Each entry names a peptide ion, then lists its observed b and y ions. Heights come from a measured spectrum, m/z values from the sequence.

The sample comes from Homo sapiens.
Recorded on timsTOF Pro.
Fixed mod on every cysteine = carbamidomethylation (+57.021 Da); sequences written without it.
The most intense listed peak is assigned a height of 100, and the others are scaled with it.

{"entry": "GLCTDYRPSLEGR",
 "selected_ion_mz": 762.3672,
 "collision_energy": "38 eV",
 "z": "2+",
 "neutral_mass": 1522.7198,
 "data": [[1163.551, 38, "b10+"], [1050.467, 33, "b9+"], [866.383, 55, "b7+"], [658.352, 84, "y6+"], [361.183, 100, "y3+"], [331.143, 68, "b3+"]]}

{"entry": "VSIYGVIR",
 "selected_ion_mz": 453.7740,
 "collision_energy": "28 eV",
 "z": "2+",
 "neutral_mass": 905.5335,
 "data": [[807.472, 87, "y7+"], [720.440, 38, "y6+"], [607.356, 100, "y5+"], [444.293, 32, "y4+"], [387.271, 78, "y3+"], [288.203, 42, "y2+"]]}

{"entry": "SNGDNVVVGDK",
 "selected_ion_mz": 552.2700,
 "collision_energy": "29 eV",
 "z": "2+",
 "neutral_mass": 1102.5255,
 "data": [[902.458, 24, "y9+"], [845.436, 27, "y8+"], [730.409, 20, "y7+"], [616.366, 87, "y6+"], [517.298, 37, "y5+"], [418.230, 100, "y4+"], [319.161, 69, "y3+"]]}

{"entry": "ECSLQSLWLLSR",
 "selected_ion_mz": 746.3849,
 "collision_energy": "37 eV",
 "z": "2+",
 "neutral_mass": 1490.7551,
 "data": [[1202.689, 8, "y10+"], [1002.573, 84, "y8+"], [874.515, 85, "y7+"], [787.482, 8, "y6+"], [705.287, 100, "b6+"], [674.398, 92, "y5+"], [488.319, 42, "y4+"]]}

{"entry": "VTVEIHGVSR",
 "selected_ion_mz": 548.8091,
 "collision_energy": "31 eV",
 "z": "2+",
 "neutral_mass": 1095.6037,
 "data": [[997.543, 15, "y9+"], [896.495, 44, "y8+"], [835.467, 11, "b8+"], [797.426, 33, "y7+"], [736.399, 15, "b7+"], [679.377, 10, "b6+"], [668.384, 64, "y6+"], [555.300, 100, "y5+"], [429.234, 18, "b4+"], [418.241, 63, "y4+"], [361.219, 19, "y3+"]]}

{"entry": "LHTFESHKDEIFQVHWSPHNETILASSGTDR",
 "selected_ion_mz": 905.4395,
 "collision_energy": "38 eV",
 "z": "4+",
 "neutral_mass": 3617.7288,
 "data": [[1407.175, 64, "b23++"], [1263.618, 54, "y12+"], [1178.567, 44, "b19++"], [1149.575, 43, "y11+"], [1061.511, 100, "b17++"], [1020.532, 61, "y10+"], [954.453, 49, "y17++"], [924.955, 56, "b15++"], [919.484, 33, "y9+"], [856.426, 56, "b14++"], [806.400, 61, "y8+"], [792.884, 94, "y15++"], [749.368, 91, "y14++"], [700.842, 78, "y13++"], [693.316, 99, "y7+"], [669.328, 93, "b11++"], [622.279, 89, "y6+"], [612.786, 65, "b10++"], [535.247, 70, "y5+"], [490.751, 91, "b8++"], [448.215, 36, "y4+"], [352.198, 30, "b3+"]]}

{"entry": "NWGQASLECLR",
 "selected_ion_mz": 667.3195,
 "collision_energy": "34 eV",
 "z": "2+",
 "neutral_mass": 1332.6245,
 "data": [[1033.510, 100, "y9+"], [976.488, 48, "y8+"], [848.429, 55, "y7+"], [777.392, 85, "y6+"], [690.360, 53, "y5+"], [577.276, 61, "y4+"], [557.247, 18, "b5+"], [448.234, 55, "y3+"], [301.130, 78, "b2+"]]}

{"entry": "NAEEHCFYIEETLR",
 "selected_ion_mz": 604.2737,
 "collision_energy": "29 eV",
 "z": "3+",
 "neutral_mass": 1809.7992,
 "data": [[1164.478, 35, "b9+"], [1070.552, 41, "y8+"], [1051.394, 44, "b8+"], [923.483, 36, "y7+"], [888.331, 27, "b7+"], [813.367, 25, "y12++"], [760.420, 60, "y6+"], [741.262, 52, "b6+"], [647.336, 100, "y5+"], [581.231, 27, "b5+"], [518.293, 69, "y4+"], [315.130, 55, "b3+"], [288.203, 56, "y2+"]]}

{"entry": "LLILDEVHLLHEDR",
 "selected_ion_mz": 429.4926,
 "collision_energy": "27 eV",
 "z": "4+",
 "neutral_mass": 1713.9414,
 "data": [[1262.612, 15, "y10+"], [1018.543, 12, "y8+"], [919.474, 30, "y7+"], [782.416, 84, "y6+"], [744.894, 79, "y12++"], [688.352, 91, "y11++"], [669.331, 100, "y5+"], [631.810, 63, "y10++"], [556.247, 63, "y4+"], [460.241, 54, "y7++"], [419.188, 91, "y3+"], [391.711, 72, "y6++"]]}

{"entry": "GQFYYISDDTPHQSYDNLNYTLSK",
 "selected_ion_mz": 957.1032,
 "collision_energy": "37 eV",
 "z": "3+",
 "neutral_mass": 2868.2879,
 "data": [[1342.611, 72, "y22++"], [1317.632, 70, "y11+"], [1269.077, 32, "y21++"], [1230.600, 52, "y10+"], [1187.545, 67, "y20++"], [1106.014, 78, "y19++"], [1089.452, 41, "b9+"], [1049.472, 71, "y18++"], [1005.956, 93, "y17++"], [948.442, 57, "y16++"], [859.398, 17, "b7+"], [840.405, 44, "y14++"], [838.467, 60, "y7+"], [776.839, 52, "b13++"], [772.366, 54, "b6+"], [659.282, 39, "b5+"], [611.340, 52, "y5+"], [496.219, 100, "b4+"], [448.277, 53, "y4+"], [347.229, 67, "y3+"], [333.156, 69, "b3+"]]}